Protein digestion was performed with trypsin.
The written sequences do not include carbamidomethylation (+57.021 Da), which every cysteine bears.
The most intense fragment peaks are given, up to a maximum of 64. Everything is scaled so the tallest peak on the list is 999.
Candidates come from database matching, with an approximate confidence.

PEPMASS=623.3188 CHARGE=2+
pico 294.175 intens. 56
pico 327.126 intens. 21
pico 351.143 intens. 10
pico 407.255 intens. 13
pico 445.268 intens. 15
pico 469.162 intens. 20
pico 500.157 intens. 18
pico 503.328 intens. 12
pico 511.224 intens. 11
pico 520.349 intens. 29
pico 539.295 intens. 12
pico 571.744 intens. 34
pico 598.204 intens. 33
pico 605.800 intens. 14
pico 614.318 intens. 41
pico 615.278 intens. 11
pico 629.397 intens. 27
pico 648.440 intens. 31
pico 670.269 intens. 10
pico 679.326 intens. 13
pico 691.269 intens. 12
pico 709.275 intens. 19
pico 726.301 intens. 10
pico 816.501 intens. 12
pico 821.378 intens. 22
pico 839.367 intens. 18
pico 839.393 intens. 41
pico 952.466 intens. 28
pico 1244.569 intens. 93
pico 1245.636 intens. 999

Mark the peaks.
294.175 [y2], 407.255 [y3], 469.162 [b5], 503.328 [y4-NH3], 520.349 [y4], 539.295 [y9++], 598.204 [b6], 614.318 [p-H2O++], 648.440 [y5], 709.275 [b7-NH3], 726.301 [b7], 821.378 [b8-H2O], 839.393 [b8], 952.466 [b9], 1245.636 [p]

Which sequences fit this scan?
- [Gln->pyro-Glu]-QGGENEKLIFK	99%